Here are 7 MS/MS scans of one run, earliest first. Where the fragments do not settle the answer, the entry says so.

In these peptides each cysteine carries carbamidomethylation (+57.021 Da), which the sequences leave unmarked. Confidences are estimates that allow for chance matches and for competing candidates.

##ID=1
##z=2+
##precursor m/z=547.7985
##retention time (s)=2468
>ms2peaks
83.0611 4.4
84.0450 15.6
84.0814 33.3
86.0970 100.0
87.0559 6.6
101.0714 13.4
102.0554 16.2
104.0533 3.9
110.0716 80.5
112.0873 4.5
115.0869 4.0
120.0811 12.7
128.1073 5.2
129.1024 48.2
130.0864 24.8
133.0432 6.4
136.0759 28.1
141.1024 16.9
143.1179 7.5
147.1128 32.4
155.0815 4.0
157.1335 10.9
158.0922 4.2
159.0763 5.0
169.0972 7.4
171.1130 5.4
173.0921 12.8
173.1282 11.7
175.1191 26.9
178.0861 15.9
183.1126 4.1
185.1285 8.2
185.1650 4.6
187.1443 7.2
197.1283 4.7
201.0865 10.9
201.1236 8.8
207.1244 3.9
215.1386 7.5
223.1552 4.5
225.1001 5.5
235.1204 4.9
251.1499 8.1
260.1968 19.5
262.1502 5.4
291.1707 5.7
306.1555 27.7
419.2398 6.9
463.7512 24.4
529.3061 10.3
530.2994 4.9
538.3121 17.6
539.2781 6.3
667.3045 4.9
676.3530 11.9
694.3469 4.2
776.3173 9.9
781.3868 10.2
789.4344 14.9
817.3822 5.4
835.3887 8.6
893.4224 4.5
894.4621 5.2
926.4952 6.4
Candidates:
* [+26.0157]-AAHLEGTELK, 0.85
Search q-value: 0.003
Residues whose order the peaks leave open: A1-A2, E5-E8
Annotated peaks: 147.1128 -> y1+ +K, 260.1968 -> y2+ +L, 676.3530 -> y6+, 789.4344 -> y7+ +L, 926.4952 -> y8+ +H, 463.7512 -> y8++, 169.0972 -> b2+ +[+26.0157]-AA, 306.1555 -> b3+ +H, 419.2398 -> b4+ +L, 835.3887 -> b8+, 129.1024 -> y1-H2O+, 130.0864 -> y1-NH3+, 817.3822 -> b8-H2O+, 141.1024 -> a2+, 539.2781 -> parent-NH3++, 159.0763 -> GT internal, 223.1552 -> HL-CO internal, 251.1499 -> HL internal, 84.0450 -> Imm-E-H2O, 84.0814 -> Imm-K-NH3, 86.0970 -> Imm-L/I, 102.0554 -> Imm-E, 110.0716 -> Imm-H

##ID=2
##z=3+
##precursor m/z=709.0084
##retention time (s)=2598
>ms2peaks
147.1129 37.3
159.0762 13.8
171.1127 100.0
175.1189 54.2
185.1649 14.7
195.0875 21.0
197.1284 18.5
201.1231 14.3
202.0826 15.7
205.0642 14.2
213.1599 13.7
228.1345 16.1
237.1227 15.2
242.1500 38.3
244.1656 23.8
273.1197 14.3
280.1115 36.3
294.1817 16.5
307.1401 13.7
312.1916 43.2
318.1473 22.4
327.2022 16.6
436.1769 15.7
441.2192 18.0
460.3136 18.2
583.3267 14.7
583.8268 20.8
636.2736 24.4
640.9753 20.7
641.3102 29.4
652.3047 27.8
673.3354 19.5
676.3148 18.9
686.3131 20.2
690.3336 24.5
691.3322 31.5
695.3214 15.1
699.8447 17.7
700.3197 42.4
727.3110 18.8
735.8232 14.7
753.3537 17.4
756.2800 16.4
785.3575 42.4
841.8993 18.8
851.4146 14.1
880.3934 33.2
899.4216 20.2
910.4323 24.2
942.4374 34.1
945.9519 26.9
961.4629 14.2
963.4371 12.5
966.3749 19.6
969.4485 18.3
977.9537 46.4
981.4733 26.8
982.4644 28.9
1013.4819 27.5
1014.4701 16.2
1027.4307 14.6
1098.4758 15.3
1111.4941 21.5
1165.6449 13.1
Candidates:
* VAASNIVQM[+31.9898]KDDHDKM[+15.9949]FK, 0.85
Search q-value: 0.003
Residues whose order the peaks leave open: S4-N5, Q8-K15
Annotated peaks: 147.1129 -> y1+ +K, 294.1817 -> y2+ +F, 441.2192 -> y3+ +M[+15.9949], 735.8232 -> y11++, 785.3575 -> y12++ +V, 841.8993 -> y13++ +I, 942.4374 -> y15++ +SN, 977.9537 -> y16++ +A, 652.3047 -> y16+++, 1013.4819 -> y17++ +A, 171.1127 -> b2+ +VA, 242.1500 -> b3+ +A, 727.3110 -> y11-NH3++, 753.3537 -> y12-CH4SO++, 910.4323 -> y15-CH4SO++, 945.9519 -> y16-CH4SO++, 969.4485 -> y16-NH3++, 981.4733 -> y17-CH4SO++, 273.1197 -> ASN internal, 327.2022 -> NIV internal

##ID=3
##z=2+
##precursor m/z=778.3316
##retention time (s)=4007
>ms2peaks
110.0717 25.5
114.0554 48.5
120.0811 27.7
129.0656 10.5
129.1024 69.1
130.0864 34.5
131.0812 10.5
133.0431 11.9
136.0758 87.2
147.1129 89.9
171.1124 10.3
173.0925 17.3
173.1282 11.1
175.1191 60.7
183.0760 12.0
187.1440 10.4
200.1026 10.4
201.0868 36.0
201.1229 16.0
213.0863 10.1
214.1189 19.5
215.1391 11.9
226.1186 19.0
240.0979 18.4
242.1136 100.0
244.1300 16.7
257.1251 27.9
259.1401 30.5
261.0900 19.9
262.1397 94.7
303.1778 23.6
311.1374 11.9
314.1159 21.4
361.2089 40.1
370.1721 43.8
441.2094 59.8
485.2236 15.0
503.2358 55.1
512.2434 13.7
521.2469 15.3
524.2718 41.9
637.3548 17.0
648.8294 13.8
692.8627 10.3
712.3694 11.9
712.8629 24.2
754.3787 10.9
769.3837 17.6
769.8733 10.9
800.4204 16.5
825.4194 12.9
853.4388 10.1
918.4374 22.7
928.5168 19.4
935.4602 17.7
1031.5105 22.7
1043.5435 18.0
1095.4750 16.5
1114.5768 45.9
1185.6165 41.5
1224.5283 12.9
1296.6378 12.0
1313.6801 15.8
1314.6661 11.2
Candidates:
* EAMECSDVIW[+31.9898]QR, 0.40
Annotated peaks: 175.1191 -> y1+ +R, 303.1778 -> y2+ +Q, 521.2469 -> y3+ +W[+31.9898], 935.4602 -> y7+, 1224.5283 -> y9+ +EC, 201.0868 -> b2+ +EA, 503.2358 -> y3-H2O+, 918.4374 -> y7-NH3+, 183.0760 -> b2-H2O+, 314.1159 -> b3-H2O+, 173.0925 -> a2+, 133.0431 -> Imm-C(cam)

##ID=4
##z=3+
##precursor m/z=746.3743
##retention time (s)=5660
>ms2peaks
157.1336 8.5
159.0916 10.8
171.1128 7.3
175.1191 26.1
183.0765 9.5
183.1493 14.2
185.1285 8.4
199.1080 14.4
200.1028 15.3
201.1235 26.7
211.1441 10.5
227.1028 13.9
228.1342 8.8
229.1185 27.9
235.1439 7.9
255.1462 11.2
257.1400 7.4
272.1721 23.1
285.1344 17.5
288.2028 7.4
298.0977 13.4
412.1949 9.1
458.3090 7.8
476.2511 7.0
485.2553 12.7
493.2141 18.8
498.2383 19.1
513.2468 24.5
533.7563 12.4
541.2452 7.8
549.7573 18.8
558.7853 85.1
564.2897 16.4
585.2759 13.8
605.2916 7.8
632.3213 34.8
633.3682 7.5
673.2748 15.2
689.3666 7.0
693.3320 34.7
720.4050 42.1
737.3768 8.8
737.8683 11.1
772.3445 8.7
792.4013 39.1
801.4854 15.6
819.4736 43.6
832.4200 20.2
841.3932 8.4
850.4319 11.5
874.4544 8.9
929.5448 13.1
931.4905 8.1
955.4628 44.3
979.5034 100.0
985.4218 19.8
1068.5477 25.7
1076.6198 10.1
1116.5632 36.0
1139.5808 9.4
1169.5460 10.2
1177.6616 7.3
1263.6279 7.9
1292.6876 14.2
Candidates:
* [+26.0157]-EAGSQKDENLALYVENQFR, 0.70
Annotated peaks: 175.1191 -> y1+ +R, 564.2897 -> y4+ +NQF, 693.3320 -> y5+ +E, 792.4013 -> y6+ +V, 955.4628 -> y7+ +Y, 1068.5477 -> y8+ +L, 1139.5808 -> y9+ +A, 227.1028 -> b2+ +[+26.0157]-EA, 985.4218 -> b9+, 493.2141 -> b9++, 549.7573 -> b10++ +L, 1169.5460 -> b11+ +A, 585.2759 -> b11++, 541.2452 -> b10-NH3++, 199.1080 -> a2+

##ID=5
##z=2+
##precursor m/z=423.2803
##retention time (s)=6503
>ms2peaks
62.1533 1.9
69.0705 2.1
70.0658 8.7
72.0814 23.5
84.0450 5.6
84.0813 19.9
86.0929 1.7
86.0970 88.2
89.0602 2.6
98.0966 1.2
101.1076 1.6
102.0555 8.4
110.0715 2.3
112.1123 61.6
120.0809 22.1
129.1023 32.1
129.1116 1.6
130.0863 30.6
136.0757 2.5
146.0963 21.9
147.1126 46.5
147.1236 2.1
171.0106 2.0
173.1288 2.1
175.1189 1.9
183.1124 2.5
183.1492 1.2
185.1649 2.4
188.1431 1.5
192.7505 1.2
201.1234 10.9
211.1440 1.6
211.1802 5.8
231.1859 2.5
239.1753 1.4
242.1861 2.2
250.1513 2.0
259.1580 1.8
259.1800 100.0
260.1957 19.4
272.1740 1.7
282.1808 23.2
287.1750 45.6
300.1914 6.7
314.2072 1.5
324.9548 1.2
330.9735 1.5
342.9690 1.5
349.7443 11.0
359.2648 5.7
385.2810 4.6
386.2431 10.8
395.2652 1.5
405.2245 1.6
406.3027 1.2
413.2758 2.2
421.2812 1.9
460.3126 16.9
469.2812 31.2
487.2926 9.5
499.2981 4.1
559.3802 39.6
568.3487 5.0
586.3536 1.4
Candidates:
* [+26.0157]-FLVTVIK, 0.80
Annotated peaks: 147.1126 -> y1+ +K, 260.1957 -> y2+ +I, 359.2648 -> y3+ +V, 460.3126 -> y4+ +T, 559.3802 -> y5+ +V, 287.1750 -> b2+ +[+26.0157]-FL, 386.2431 -> b3+ +V, 487.2926 -> b4+ +T, 586.3536 -> b5+ +V, 129.1023 -> y1-H2O+, 130.0863 -> y1-NH3+, 242.1861 -> y2-H2O+, 469.2812 -> b4-H2O+, 568.3487 -> b5-H2O+, 146.0963 -> a1+, 259.1800 -> a2+, 173.1288 -> VT-CO internal, 183.1124 -> VT-H2O internal, 201.1234 -> VT internal, 282.1808 -> VTV-H2O internal, 300.1914 -> VTV internal, 314.2072 -> LVT internal, 413.2758 -> LVTV internal, 72.0814 -> Imm-V, 84.0813 -> Imm-K-NH3, 86.0970 -> Imm-L/I, 101.1076 -> Imm-K, 120.0809 -> Imm-F

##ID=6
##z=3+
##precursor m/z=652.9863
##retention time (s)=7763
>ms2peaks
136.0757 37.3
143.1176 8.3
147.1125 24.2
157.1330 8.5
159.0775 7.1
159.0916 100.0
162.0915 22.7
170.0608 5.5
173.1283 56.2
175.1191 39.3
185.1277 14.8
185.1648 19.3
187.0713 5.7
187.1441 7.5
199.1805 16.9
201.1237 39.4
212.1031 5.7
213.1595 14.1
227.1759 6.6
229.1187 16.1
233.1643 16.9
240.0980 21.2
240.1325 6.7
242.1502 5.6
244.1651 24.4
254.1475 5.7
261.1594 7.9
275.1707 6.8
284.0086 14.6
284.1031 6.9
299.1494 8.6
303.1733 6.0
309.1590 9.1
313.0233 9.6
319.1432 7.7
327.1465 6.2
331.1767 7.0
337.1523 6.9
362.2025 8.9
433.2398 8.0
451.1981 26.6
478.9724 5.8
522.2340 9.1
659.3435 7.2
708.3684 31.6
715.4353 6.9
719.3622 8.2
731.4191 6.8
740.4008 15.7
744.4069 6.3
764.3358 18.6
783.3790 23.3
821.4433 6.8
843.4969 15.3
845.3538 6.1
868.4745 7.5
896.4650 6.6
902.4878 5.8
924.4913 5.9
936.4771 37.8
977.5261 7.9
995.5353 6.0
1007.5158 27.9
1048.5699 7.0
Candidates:
* [+42.0106]-FFNANQWADIFQASGAK, 0.85
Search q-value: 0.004
Residues whose order the peaks leave open: F1-F2, N5-Q6, F11-Q12, G15-A16
Annotated peaks: 147.1125 -> y1+ +K, 275.1707 -> y3+ +GA, 362.2025 -> y4+ +S, 433.2398 -> y5+ +A, 708.3684 -> y7+ +FQ, 821.4433 -> y8+ +I, 936.4771 -> y9+ +D, 1007.5158 -> y10+ +A, 337.1523 -> b2+ +[+42.0106]-FF, 451.1981 -> b3+ +N, 522.2340 -> b4+ +A, 764.3358 -> b6+ +NQ, 201.1237 -> y2-NH3+, 319.1432 -> b2-H2O+, 162.0915 -> a1+, 309.1590 -> a2+, 159.0775 -> AS internal, 187.0713 -> AD internal, 229.1187 -> DI internal, 233.1643 -> IF-CO internal, 261.1594 -> IF internal, 159.0916 -> Imm-W

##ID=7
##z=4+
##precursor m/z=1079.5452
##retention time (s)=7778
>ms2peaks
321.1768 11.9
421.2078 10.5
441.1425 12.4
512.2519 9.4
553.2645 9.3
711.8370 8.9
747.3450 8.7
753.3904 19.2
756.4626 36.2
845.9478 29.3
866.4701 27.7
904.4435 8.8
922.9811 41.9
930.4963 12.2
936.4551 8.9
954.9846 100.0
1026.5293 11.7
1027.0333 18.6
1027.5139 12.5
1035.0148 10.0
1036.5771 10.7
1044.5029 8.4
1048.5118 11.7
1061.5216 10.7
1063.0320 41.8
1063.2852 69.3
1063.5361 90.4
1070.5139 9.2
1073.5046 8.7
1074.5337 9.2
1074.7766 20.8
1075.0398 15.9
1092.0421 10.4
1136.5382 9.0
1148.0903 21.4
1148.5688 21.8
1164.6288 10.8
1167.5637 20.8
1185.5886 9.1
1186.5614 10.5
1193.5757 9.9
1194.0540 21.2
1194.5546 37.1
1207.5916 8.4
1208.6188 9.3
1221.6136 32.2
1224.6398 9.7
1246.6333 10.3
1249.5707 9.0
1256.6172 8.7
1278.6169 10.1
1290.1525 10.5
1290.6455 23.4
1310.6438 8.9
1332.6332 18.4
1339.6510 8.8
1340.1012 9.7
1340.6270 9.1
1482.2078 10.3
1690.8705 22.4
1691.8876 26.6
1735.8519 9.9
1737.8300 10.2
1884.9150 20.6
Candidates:
* IPDRPYSLFEGM[+15.9949]AGAIHFLSDVLGPETSRFPAFELDSSK as its M+2 isotope, 0.60
Annotated peaks: 321.1768 -> y3+ +SSK, 1148.0903 -> y21++, 1221.6136 -> y22++ +F, 1290.1525 -> y23++ +H, 711.8370 -> b12++, 747.3450 -> b13++ +A, 936.4551 -> b17++, 1167.5637 -> b21++, 1735.8519 -> b32-H2O++, 1063.0320 -> parent-CH4SO++++, 1074.5337 -> parent-H2O++++, 1074.7766 -> parent-NH3++++, 1063.2852 -> parent-CH4SO++++ M+1, 1063.5361 -> parent-CH4SO++++ M+2, 1290.6455 -> y23++ M+1

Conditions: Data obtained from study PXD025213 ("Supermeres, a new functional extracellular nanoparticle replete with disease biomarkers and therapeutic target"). In terms of species, the sample is from Homo sapiens. Proteolysis was carried out with trypsin. Run on Q Exactive Plus, fragmented with HCD.